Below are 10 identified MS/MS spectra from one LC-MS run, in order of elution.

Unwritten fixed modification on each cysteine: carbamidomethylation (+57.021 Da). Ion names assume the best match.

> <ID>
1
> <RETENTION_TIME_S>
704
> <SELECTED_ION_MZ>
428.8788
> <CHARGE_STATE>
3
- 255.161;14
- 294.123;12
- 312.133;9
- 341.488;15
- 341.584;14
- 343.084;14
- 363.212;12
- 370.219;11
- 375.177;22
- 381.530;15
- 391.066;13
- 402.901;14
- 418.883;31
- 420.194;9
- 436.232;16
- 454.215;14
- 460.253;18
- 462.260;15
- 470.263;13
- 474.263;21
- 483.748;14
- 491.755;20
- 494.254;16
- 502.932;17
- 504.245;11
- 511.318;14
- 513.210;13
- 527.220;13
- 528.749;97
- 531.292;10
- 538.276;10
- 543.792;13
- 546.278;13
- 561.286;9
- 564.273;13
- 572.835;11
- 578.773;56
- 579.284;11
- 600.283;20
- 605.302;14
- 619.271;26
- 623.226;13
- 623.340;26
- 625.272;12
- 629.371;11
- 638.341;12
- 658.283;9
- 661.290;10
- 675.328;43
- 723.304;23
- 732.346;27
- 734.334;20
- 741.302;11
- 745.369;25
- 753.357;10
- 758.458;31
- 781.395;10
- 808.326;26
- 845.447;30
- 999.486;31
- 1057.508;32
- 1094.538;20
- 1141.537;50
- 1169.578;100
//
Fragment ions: {"y4": 504.245, "y5 +D": 619.271, "y6 +L": 732.346, "y7 +L": 845.447, "y8^2 +H": 491.755, "y10^2 +SS": 578.773, "b8": 781.395, "y11-18^2": 605.302}
ID: GASSHLLDEAER, probability 90%
Calculated mass: 1283.6106 Da
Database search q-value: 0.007

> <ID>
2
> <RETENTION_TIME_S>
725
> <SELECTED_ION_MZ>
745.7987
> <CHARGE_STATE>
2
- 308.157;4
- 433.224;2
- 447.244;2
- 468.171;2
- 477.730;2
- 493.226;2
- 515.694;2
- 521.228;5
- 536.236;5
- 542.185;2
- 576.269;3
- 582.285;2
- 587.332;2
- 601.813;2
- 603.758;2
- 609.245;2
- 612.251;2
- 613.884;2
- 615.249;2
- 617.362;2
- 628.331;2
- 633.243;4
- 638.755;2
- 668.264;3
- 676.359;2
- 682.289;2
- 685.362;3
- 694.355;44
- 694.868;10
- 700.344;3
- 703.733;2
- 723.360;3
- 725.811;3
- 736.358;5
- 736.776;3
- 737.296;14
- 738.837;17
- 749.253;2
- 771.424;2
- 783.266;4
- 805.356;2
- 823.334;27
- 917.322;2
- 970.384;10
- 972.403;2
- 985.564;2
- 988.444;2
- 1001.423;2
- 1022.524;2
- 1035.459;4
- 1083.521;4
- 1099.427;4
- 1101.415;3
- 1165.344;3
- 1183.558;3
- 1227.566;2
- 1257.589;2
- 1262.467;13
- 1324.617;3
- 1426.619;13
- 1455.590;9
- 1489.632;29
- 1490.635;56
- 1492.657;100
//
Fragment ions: {"y5": 576.269, "y7 +CS": 823.334, "y8 +M(ox)": 970.384, "y9 +E": 1099.427, "y10 +Y": 1262.467, "b4": 521.228, "b5 +M(ox)": 668.264, "b9": 1101.415, "precursor-17^2": 737.296}
ID: DLYEM(ox)CSEGNTR, probability 90%
Calculated mass: 1489.5813 Da
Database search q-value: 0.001

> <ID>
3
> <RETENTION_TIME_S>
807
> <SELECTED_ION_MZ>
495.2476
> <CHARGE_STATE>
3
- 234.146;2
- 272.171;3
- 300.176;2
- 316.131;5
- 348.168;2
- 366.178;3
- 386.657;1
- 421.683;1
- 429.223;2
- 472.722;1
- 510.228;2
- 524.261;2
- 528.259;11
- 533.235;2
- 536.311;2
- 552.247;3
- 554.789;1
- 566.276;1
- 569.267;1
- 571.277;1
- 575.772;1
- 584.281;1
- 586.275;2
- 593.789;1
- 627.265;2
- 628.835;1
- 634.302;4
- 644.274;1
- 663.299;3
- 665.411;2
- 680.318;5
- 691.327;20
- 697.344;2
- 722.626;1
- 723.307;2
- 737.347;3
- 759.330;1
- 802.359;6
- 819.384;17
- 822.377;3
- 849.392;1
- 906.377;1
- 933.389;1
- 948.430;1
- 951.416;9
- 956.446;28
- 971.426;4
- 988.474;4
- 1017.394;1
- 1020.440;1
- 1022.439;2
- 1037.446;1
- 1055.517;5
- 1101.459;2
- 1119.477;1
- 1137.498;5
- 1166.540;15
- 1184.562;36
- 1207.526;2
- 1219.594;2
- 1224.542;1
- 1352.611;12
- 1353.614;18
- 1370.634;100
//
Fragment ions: {"y2 +SK": 234.146, "y6": 634.302, "y7 +G": 691.327, "y8 +Q": 819.384, "y9 +H": 956.446, "y10 +V": 1055.517, "y10^2": 528.259, "y11 +E": 1184.562, "y12 +W": 1370.634, "b2 +IW": 300.176, "y8-17": 802.359, "y11-18": 1166.540, "y12-18": 1352.611, "y12-17": 1353.614, "b9-17^2": 510.228, "a2": 272.171, "internal WE": 316.131, "internal EVH-18": 348.168, "internal EVH": 366.178}
ID: IWEVHQGEGVDSK, probability 99%
Calculated mass: 1482.7103 Da
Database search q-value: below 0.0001

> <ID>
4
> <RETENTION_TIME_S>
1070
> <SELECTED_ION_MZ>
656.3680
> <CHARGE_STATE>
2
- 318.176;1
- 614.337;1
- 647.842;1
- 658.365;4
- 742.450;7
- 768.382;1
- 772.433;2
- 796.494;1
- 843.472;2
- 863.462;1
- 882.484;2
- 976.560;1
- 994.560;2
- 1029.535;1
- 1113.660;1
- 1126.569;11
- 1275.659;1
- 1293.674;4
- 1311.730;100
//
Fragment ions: {"y3 +GNK": 318.176, "y7": 742.450, "y11": 1113.660, "b8": 768.382, "b10 +LL": 994.560, "b9-18": 863.462, "b10-18": 976.560, "precursor-17^2": 647.842, "precursor": 1311.730}
ID: (pyro)-QSVGSKPTLLGNK, probability 90%
Calculated mass: 1310.7194 Da
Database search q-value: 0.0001

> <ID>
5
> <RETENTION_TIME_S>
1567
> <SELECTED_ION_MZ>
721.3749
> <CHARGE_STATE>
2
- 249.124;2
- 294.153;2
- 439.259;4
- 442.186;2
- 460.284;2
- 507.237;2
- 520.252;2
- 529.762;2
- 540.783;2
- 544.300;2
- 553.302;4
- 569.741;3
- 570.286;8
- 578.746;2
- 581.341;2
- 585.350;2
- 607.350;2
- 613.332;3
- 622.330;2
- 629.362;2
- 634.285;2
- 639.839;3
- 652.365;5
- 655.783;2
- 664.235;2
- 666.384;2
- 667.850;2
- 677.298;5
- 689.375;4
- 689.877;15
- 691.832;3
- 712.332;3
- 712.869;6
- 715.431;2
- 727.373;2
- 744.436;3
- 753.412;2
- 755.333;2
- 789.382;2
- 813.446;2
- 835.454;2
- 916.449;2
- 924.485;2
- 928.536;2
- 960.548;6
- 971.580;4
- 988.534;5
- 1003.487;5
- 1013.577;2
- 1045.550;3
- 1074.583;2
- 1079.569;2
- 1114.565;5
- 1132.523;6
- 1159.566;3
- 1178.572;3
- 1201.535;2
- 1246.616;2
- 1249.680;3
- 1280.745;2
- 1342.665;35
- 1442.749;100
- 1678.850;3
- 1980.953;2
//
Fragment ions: {"y2 +M(ox)K": 294.153, "y7": 677.298, "y10 +NVL": 1003.487, "y11 +E": 1132.523, "y13 +PI": 1342.665, "b4": 439.259, "b5 +N": 553.302, "b6 +V": 652.365, "precursor-64^2": 689.375, "precursor-17^2": 712.869, "internal PIENVL": 666.384}
ID: VPIENVLGGGPDM(ox)K, probability 99%
Calculated mass: 1440.7283 Da
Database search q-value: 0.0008

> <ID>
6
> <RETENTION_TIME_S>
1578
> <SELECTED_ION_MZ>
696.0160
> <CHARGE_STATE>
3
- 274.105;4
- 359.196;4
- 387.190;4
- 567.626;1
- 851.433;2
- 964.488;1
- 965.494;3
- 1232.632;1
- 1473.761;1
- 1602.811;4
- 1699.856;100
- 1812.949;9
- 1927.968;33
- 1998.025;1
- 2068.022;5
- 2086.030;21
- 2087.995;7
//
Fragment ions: {"y12": 1473.761, "y13 +E": 1602.811, "y14 +P": 1699.856, "y15 +L": 1812.949, "y16 +D": 1927.968, "y16^2": 964.488, "b3 +SAD": 274.105, "b4 +L": 387.190, "a4": 359.196, "precursor": 2086.030}
ID: SADLPEELRLNEQETVDK, probability 90%
Calculated mass: 2085.0226 Da
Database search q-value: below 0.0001

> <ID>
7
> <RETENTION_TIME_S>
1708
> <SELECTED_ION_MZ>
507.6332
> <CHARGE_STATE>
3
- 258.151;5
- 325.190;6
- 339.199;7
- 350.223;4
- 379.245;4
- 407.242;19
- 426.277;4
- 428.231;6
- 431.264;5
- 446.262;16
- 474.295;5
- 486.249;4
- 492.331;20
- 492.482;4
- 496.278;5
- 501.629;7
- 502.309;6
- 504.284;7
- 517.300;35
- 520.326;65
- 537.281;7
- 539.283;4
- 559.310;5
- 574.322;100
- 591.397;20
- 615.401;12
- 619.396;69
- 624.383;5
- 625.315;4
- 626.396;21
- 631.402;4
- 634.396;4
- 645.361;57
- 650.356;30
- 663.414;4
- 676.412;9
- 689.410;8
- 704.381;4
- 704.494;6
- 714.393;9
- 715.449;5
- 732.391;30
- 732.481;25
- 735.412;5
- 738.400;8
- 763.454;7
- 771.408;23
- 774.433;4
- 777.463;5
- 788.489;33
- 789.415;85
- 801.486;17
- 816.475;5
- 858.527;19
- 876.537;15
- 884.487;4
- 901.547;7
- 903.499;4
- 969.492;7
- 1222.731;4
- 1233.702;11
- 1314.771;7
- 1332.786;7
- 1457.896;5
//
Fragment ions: {"y4": 446.262, "y5 +A": 517.300, "y6 +G": 574.322, "y7 +A": 645.361, "y8 +S": 732.391, "y9 +G": 789.415, "b4": 407.242, "b5 +I": 520.326, "b6 +V": 619.396, "b7 +I": 732.481, "b9 +GS": 876.537, "b10^2 +A": 474.295, "y9-18": 771.408, "y10-18": 884.487, "y13-18": 1233.702, "b9-18": 858.527, "a4": 379.245, "a5": 492.331, "a6": 591.397, "precursor-18^3": 501.629, "internal LVH": 350.223}
ID: GLVHIVIGSAGAGLEK, probability 99%
Calculated mass: 1519.8722 Da
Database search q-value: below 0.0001

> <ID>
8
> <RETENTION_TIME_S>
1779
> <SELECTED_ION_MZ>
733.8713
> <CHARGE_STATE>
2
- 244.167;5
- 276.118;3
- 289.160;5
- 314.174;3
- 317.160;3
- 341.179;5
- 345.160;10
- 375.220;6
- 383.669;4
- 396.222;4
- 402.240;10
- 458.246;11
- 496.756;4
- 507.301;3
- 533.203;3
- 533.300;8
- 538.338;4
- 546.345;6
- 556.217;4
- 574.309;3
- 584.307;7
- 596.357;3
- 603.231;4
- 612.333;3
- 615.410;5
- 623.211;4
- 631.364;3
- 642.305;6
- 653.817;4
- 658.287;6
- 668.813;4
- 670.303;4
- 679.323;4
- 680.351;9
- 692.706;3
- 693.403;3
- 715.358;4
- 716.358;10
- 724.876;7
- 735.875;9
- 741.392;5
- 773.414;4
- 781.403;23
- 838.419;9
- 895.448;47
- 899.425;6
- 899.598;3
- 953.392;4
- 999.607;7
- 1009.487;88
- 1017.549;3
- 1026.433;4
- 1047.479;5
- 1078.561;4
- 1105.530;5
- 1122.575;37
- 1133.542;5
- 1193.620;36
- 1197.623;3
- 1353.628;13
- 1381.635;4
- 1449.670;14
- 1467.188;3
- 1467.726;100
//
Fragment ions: {"y2 +NR": 289.160, "y3 +L": 402.240, "y5 +FM": 680.351, "y6 +T": 781.403, "y7 +G": 838.419, "y8 +G": 895.448, "y9 +N": 1009.487, "y10 +I": 1122.575, "y11 +A": 1193.620, "y12 +C": 1353.628, "b3 +LCA": 345.160, "b4 +I": 458.246, "y10-17": 1105.530, "y12-17^2": 668.813, "b10-18": 1047.479, "a3": 317.160}
ID: LCAINGGTFMLNR, probability 99%
Calculated mass: 1465.7170 Da
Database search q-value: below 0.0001

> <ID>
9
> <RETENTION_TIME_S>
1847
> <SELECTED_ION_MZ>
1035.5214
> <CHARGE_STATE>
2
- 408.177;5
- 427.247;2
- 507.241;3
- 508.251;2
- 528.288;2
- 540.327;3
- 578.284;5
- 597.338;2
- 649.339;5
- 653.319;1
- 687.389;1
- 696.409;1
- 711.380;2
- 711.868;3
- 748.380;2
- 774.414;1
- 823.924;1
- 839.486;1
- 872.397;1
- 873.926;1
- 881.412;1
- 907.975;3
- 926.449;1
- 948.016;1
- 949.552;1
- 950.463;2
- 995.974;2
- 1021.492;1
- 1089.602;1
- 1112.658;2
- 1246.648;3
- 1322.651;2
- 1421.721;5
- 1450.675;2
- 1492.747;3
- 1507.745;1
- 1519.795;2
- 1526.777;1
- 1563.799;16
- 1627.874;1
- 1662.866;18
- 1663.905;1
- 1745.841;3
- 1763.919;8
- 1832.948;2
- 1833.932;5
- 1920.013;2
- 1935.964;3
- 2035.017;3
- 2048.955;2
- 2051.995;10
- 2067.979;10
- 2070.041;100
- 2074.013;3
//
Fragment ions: {"y4": 408.177, "y5 +V": 507.241, "y6 +A": 578.284, "y8 +VA": 748.380, "y10 +AM": 950.463, "y11 +A": 1021.492, "b6": 597.338, "b7 +V": 696.409, "b13": 1322.651, "b14 +V": 1421.721, "b15 +A": 1492.747, "b16 +A": 1563.799, "b17 +V": 1662.866, "b18 +T": 1763.919, "b13-17^2": 653.319, "b19-18": 1832.948, "b19-17": 1833.932, "precursor": 2070.041}
ID: LNAQIGVDTHAAMVAAVTSSN, probability 99%
Calculated mass: 2069.0212 Da
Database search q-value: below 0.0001
Source protein: ATP synthase subunit delta (AM587_10006251, W2FNE0)

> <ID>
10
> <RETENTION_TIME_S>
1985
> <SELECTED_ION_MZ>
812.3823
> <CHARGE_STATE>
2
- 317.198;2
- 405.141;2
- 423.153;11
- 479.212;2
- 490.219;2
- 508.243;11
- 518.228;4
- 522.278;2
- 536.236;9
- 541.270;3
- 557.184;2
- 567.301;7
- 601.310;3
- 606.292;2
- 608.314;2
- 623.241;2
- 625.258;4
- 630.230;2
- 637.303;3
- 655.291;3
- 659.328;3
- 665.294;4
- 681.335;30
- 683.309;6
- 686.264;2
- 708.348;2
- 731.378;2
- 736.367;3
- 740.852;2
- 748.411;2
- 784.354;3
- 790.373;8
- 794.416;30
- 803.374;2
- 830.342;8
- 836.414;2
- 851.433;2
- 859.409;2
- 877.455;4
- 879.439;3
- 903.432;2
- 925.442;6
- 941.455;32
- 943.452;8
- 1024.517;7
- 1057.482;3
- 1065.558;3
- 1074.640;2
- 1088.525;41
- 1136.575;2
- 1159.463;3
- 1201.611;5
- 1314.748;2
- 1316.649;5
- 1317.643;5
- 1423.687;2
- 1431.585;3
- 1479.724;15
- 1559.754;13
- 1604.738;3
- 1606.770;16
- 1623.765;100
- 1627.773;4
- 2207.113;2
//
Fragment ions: {"y3 +AAR": 317.198, "y5 +SY": 567.301, "y6 +N": 681.335, "y7 +L": 794.416, "y8 +M(ox)": 941.455, "y9 +F": 1088.525, "y10 +L": 1201.611, "y10^2": 601.310, "y11 +D": 1316.649, "y12 +Y": 1479.724, "b4": 423.153, "b5 +L": 536.236, "b6 +F": 683.309, "b7 +M(ox)": 830.342, "b9 +LN": 1057.482, "y8-64": 877.455, "b4-18": 405.141, "b5-18": 518.228, "b6-18": 665.294, "a5": 508.243, "precursor-18^2": 803.374, "precursor": 1623.765, "y11 isotope": 1317.643}
ID: GSYDLFM(ox)LNSYAAR, probability 99%
Calculated mass: 1622.7399 Da
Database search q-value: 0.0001

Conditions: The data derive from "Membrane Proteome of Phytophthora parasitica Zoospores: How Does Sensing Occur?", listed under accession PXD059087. The biological source of the sample is Phytophthora nicotianae. Experimental condition: material: zoospore flagella membrane fraction; time: zoospore stage; medium: V8 liquid medium, then 2% water agar for 7 days, zoospores released in water; extract: membrane-enriched (Mem-PER), SDS-PAGE gel band in-gel tryptic digest. Proteolysis: trypsin. Source instrument: timsTOF Pro.